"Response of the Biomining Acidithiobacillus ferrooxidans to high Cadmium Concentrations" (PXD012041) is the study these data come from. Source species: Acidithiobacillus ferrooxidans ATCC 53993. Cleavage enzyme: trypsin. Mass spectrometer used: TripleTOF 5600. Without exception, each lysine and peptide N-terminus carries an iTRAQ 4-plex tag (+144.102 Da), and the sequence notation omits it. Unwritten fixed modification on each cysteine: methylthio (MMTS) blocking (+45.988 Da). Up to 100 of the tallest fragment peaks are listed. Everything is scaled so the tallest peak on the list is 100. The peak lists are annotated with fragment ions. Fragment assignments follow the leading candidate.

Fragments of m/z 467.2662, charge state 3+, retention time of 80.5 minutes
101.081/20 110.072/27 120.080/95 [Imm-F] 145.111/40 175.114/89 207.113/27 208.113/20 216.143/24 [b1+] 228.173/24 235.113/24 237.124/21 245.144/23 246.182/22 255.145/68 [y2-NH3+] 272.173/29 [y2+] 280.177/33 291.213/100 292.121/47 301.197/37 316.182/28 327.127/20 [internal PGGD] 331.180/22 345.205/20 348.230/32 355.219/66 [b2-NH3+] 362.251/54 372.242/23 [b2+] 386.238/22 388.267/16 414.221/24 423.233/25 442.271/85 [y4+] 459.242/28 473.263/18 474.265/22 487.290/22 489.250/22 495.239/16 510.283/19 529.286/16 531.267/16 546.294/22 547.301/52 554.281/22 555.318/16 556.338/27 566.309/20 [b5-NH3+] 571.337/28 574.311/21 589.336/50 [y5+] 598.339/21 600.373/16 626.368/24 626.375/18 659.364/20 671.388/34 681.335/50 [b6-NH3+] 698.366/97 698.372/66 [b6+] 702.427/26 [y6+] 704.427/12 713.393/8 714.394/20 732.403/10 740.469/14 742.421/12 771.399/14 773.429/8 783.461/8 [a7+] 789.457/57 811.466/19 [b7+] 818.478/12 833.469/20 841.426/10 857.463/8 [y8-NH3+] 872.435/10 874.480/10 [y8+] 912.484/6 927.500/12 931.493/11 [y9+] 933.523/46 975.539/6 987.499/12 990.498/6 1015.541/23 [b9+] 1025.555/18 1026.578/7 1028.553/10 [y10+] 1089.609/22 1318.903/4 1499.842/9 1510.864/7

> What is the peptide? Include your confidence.
ARPGGDLFGLPR [high]